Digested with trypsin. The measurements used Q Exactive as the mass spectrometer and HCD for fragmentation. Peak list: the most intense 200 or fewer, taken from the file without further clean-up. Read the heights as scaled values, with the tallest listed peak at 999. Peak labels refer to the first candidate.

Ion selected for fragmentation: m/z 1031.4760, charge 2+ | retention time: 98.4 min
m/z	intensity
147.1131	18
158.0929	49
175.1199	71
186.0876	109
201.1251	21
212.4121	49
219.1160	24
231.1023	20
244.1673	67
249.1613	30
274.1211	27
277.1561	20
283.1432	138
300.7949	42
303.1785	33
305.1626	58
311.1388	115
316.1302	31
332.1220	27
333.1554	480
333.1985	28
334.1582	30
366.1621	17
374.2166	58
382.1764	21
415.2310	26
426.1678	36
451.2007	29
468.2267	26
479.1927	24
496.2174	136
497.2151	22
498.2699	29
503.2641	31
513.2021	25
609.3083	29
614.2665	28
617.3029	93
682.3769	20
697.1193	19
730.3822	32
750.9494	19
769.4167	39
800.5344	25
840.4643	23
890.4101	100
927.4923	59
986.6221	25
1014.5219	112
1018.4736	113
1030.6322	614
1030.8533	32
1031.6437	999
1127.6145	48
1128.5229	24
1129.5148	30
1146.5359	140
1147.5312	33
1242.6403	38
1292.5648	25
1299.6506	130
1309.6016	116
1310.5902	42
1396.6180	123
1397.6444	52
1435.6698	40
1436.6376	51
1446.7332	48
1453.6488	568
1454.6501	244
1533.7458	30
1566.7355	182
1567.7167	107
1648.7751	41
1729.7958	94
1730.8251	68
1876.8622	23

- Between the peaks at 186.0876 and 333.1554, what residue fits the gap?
  The two peaks differ by 147.0678; this matches phenylalanine (F), residue mass 147.0684.

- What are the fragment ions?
  a2 (158.0929) | y1 (175.1199) | b2 (186.0876) | YI-CO internal (249.1613) | C[Carbamidomethyl]I internal (274.1211) | YI internal (277.1561) | FY-CO internal (283.1432) | y2 (303.1785) | a3 (305.1626) | FY internal (311.1388) | b3-NH3 (316.1302) | b3 (333.1554) | b3 13C (334.1582) | y3 (374.2166) | AFY internal (382.1764) | a4 (468.2267) | b4-NH3 (479.1927) | b4 (496.2174) | y4 (503.2641) | b5 (609.3083) | y5 (617.3029) | y6 (730.3822) | y7 (890.4101) | y8 (1018.4736) | y9-H2O (1128.5229) | y9-NH3 (1129.5148) | y9 (1146.5359) | y9 13C (1147.5312) | y10-NH3 (1292.5648) | y10 (1309.6016) | y11 (1396.6180) | y12-NH3 (1436.6376) | y12 (1453.6488) | y12 13C (1454.6501) | y13 (1566.7355) | y14 (1729.7958) | y15 (1876.8622)

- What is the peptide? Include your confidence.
  * NAFYIGSYQQC[Carbamidomethyl]INEAQR	99%

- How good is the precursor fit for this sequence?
  Error 0.0 ppm vs. calculated m/z 1031.4760.

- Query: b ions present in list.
  b2, b3, b4 and b5.